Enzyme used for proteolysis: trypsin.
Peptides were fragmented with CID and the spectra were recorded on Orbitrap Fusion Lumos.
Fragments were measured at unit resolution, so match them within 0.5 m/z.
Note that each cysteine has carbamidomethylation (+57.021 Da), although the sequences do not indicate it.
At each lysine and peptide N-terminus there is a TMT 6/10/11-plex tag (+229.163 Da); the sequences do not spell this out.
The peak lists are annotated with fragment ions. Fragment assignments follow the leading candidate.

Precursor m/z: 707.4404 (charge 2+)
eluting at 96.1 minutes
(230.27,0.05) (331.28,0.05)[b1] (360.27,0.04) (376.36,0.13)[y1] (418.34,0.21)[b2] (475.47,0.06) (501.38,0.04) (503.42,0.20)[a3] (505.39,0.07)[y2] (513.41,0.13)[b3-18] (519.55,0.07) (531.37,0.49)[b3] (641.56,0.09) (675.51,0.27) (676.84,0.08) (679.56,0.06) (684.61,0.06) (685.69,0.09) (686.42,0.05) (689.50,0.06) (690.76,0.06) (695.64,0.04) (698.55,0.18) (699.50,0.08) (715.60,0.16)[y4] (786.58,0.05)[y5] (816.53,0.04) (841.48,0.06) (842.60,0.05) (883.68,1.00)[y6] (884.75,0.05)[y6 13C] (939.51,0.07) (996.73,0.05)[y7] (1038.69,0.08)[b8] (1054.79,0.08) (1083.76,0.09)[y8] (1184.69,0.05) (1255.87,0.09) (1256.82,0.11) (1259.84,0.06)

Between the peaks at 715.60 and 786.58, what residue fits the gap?
Taking the difference yields 70.98, in agreement with alanine (A), residue mass 71.04.

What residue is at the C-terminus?
K = lysine.

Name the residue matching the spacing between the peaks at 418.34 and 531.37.
The separation is 113.03, consistent with leucine or isoleucine (L/I) at residue mass 113.08.

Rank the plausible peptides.
TSIPAPLEK
Certainty: very strong, 99%